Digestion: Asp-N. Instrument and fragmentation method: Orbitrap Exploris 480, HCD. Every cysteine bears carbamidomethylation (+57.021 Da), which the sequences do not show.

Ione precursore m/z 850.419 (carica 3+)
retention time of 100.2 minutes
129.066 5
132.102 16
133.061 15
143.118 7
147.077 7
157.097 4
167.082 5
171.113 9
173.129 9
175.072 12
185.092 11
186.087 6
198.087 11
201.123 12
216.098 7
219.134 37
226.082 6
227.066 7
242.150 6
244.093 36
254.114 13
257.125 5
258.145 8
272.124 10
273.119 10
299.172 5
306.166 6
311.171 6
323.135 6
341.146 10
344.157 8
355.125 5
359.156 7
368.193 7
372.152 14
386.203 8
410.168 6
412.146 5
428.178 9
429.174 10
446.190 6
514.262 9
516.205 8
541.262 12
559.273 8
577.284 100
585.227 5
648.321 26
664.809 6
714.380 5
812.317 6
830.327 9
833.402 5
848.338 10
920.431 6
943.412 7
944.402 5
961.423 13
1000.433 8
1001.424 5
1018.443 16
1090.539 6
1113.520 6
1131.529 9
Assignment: DQQGSSSSALGLQSLGLSGQAPSSSSL
Estimated confidence: 0.99
Modified residues: none
Chemical formula: C103H173N31O44
Explained intensity: 82%
Bonds covered: 16 of 26
Peak assignments:
129.066 5 (?)
132.102 16 (y1)
133.061 15 (?)
143.118 7 (int LG-CO)
147.077 7 (int SS-CO)
157.097 4 (int PS-CO)
167.082 5 (int PS-H2O)
171.113 9 (int LG)
173.129 9 (?)
175.072 12 (int SS)
185.092 11 (int PS)
186.087 6 (int QG)
198.087 11 (?)
201.123 12 (y2-H2O)
216.098 7 (a2)
219.134 37 (y2)
226.082 6 (b2-H2O)
227.066 7 (b2-NH3)
242.150 6 (int LQ)
244.093 36 (b2)
254.114 13 (int PSS-H2O)
257.125 5 (int QQ)
258.145 8 (int SLG)
272.124 10 (int PSS)
273.119 10 (int QGS)
299.172 5 (int GLQ)
306.166 6 (y3)
311.171 6 (?)
323.135 6 (?)
341.146 10 (?)
344.157 8 (a3)
355.125 5 (b3-NH3)
359.156 7 (int PSSS)
368.193 7 (?)
372.152 14 (b3)
386.203 8 (int GLQS)
410.168 6 (?)
412.146 5 (b4-NH3)
428.178 9 (?)
429.174 10 (b4)
446.190 6 (int PSSSS)
514.262 9 (?)
516.205 8 (b5)
541.262 12 (?)
559.273 8 (y6-H2O)
577.284 100 (y6)
585.227 5 (b6-H2O)
648.321 26 (y7)
664.809 6 (?)
714.380 5 (?)
812.317 6 (?)
830.327 9 (b9-H2O)
833.402 5 (y9)
848.338 10 (b9)
920.431 6 (y10)
943.412 7 (b10-H2O)
944.402 5 (b10-NH3)
961.423 13 (b10)
1000.433 8 (b11-H2O)
1001.424 5 (b11-NH3)
1018.443 16 (b11)
1090.539 6 (y12)
1113.520 6 (b12-H2O)
1131.529 9 (b12)